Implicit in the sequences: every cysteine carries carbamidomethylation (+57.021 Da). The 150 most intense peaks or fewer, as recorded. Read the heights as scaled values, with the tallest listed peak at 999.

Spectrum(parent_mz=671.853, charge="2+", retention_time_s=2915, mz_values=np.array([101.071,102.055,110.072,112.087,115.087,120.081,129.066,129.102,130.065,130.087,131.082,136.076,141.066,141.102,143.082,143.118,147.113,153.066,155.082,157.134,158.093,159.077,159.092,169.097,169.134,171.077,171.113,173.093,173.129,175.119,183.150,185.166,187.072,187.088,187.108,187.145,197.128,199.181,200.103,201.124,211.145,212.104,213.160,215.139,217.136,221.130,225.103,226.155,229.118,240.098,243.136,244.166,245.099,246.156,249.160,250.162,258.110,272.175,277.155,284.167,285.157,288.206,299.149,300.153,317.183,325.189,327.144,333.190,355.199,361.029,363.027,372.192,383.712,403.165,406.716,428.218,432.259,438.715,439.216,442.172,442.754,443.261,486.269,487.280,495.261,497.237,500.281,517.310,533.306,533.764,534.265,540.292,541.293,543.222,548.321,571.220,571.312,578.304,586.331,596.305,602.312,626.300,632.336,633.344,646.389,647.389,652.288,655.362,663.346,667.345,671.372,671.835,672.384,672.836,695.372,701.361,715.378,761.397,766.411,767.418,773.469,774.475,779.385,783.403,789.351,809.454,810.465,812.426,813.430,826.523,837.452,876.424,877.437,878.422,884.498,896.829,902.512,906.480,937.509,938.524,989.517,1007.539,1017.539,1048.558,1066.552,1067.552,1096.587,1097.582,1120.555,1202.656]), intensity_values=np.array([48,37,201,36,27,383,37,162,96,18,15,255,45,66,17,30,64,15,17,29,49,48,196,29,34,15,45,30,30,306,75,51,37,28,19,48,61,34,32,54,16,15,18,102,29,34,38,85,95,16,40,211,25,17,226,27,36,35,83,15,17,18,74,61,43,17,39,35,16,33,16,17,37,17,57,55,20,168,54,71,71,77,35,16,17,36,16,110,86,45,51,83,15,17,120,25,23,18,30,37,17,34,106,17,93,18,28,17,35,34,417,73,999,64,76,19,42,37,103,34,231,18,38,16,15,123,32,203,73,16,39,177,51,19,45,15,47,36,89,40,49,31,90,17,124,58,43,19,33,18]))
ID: YLEQYLTVASR, probability 99%
Mods: none | Chemical formula: C61H95N15O19 | Matched intensity: 18% | Bonds covered: 8 of 10 | Protein match: TetR-family transcriptional represor (FRAAL6305, Q0RC99)
Identified fragments: 175.119 -> y1+, 333.190 -> y3+, 432.259 -> y4+, 533.306 -> y5+, 646.389 -> y6+, 809.454 -> y7+, 937.509 -> y8+, 1066.552 -> y9+, 277.155 -> b2+, 534.265 -> b4+, 158.093 -> y1-NH3+, 1048.558 -> y9-H2O+, 249.160 -> a2+, 663.346 -> precursor-NH3++, 101.071 -> imm Q, 102.055 -> imm E, 112.087 -> imm R-NH3, 136.076 -> imm Y, 250.162 -> a2+ 13C, 647.389 -> y6+ 13C, 1067.552 -> y9+ 13C

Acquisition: The specimen is from Frankia alni ACN14a. Digestion was done with trypsin. Spectra from Q Exactive.